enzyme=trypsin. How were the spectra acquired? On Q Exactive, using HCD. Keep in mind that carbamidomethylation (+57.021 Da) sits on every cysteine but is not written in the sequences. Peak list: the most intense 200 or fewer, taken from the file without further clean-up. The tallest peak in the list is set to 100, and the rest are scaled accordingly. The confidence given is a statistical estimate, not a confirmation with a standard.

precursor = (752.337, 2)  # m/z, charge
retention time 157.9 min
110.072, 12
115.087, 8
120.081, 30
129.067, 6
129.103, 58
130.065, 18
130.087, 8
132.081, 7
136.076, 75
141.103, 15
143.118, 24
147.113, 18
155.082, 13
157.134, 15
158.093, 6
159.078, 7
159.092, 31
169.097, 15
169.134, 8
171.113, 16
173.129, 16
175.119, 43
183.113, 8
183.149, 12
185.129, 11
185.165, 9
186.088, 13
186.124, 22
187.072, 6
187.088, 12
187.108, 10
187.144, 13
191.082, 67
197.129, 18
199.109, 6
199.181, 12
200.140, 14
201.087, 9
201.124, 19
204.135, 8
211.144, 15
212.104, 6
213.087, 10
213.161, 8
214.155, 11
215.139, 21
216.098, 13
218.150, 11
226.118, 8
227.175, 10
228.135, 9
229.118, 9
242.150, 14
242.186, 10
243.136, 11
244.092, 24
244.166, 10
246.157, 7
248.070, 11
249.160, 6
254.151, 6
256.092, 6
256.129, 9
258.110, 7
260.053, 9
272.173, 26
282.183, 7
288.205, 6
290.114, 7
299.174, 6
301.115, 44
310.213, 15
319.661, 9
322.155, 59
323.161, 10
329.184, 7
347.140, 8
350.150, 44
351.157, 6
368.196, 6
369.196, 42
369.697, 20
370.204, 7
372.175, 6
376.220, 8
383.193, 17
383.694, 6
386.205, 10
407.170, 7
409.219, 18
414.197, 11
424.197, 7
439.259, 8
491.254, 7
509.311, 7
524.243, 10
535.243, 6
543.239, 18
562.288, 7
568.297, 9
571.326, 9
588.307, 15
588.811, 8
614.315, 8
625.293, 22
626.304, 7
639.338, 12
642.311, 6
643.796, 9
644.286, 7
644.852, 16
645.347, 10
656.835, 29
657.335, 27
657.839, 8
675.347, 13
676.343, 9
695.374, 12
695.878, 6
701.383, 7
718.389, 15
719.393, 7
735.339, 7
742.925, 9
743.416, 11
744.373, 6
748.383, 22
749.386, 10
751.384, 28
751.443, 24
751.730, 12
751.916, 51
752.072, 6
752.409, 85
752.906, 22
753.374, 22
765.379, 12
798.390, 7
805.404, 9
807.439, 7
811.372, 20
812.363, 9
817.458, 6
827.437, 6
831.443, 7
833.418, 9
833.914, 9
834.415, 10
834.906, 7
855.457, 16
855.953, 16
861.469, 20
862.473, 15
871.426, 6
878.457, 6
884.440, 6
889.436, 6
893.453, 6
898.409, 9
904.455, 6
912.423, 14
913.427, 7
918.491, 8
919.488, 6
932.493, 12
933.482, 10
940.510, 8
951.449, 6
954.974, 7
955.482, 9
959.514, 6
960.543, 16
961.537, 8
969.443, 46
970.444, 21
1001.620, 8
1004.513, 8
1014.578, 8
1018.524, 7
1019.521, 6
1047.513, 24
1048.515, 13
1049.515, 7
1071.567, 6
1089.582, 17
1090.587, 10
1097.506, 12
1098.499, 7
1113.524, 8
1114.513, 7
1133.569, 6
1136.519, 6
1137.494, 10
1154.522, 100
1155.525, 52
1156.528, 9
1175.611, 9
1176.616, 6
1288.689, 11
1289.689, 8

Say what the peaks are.
y10+ = 1154.522; Y immonium = 136.076; a2+ = 322.155; y10+ isotope = 1155.525; y8+ = 969.443; b2+ = 350.150; y1+ = 175.119; W immonium = 159.092; y5+ = 625.293; y8+ isotope = 970.444; y6+ = 811.372; y3+ = 409.219; y7+ = 912.423; y9+ = 1097.506; y10-NH3+ = 1137.494; a2+ isotope = 323.161; y4+ = 524.243; y10+ 2nd isotope = 1156.528; y2+ = 246.157; y7+ isotope = 913.427; b3+ = 407.170; y1-NH3+ = 158.093; y10-H2O+ = 1136.519; b2+ isotope = 351.157

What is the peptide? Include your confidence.
YWGQGTWTDYAR
ID confidence: 99%

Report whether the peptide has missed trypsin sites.
None were missed.

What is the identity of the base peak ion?
The ion y10+ gives the peak at m/z 1154.522; it corresponds to the last 10 residues (GQGTWTDYAR), charge 1+.

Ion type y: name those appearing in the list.
y1, y2, y3, y4, y5, y6, y7, y8, y9 and y10.